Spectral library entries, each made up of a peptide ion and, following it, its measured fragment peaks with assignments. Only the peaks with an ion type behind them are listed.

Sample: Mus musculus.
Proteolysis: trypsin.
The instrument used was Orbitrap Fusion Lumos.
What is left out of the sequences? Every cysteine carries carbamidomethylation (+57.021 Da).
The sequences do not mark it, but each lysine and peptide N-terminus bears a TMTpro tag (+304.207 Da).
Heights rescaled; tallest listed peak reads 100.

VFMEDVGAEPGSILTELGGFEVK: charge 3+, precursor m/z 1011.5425
• 120.080 → 26 = imm(F)
• 155.081 → 11 = internal-PG
• 224.102 → 29 = internal-PGS-H2O
• 242.113 → 20 = internal-PGS
• 305.214 → 19 = whole tag
• 355.197 → 8 = internal-PGSI
• 404.282 → 36 = b1+
• 451.319 → 90 = y1+
• 550.387 → 34 = y2+
• 551.350 → 18 = b2+
• 633.350 → 8 = y9-H2O++
• 679.430 → 22 = y3+
• 682.391 → 20 = b3+
• 811.435 → 13 = b4+
• 883.519 → 25 = y5+
• 926.460 → 85 = b5+
• 940.540 → 40 = y6+
• 1025.527 → 39 = b6+
• 1053.623 → 16 = y7+
• 1082.549 → 51 = b7+
• 1153.586 → 46 = b8+
• 1282.628 → 100 = b9+
Confidence in the match: high

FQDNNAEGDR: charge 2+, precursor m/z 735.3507
• 112.087 → 6 = imm(R-NH3)
• 120.080 → 7 = imm(F)
• 158.092 → 17 = y1-NH3+
• 175.119 → 89 = y1+
• 273.119 → 7 = y2-NH3+
• 305.214 → 21 = whole tag
• 330.140 → 13 = y3-NH3+
• 347.167 → 50 = y3+
• 424.287 → 15 = a1+
• 452.282 → 30 = b1+
• 476.209 → 9 = y4+
• 547.246 → 13 = y5+
• 580.340 → 14 = b2+
• 644.263 → 11 = y6-NH3+
• 661.289 → 13 = y6+
• 695.367 → 17 = b3+
• 758.305 → 23 = y7-NH3+
• 775.331 → 100 = y7+
• 809.411 → 8 = b4+
• 873.330 → 6 = y8-NH3+
• 890.358 → 15 = y8+
• 923.452 → 9 = b5+
• 1018.417 → 11 = y9+
Confidence in the match: high